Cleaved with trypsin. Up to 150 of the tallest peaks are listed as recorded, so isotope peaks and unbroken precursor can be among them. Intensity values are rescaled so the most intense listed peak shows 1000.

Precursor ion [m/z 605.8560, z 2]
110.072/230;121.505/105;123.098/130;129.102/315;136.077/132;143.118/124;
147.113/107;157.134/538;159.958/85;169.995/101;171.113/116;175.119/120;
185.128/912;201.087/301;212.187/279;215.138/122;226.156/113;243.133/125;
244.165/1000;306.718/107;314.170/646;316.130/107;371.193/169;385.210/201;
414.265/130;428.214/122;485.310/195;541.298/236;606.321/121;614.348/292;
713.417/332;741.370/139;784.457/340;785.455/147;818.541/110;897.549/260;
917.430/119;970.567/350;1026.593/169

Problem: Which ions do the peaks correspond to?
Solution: y1 +K at 147.113, y2 +P at 244.165, y4 +GI at 414.265, y5 +A at 485.310, y6 +E at 614.348, y7 +V at 713.417, y8 +A at 784.457, y9 +L at 897.549, y10 +E at 1026.593, b2 +IA at 185.128, b3 +E at 314.170, y1-H2O at 129.102, y2-H2O at 226.156, a2 at 157.134, int AV-CO at 143.118, int AV at 171.113, int AE at 201.087, int EL-CO at 215.138, int EL at 243.133, int AVEA at 371.193, int AELA at 385.210, y8 iso1 at 785.455

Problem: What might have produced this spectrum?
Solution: IAELAVEAGIPK, probability 0.99

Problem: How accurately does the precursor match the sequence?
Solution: Compared with the calculated m/z (605.8557), the error amounts to +0.5 ppm.

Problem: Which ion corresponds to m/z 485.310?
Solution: The ion y5 gives the peak at m/z 485.310; it corresponds to the last 5 residues (AGIPK), charge 1+.

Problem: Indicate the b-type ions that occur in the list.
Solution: b2 and b3.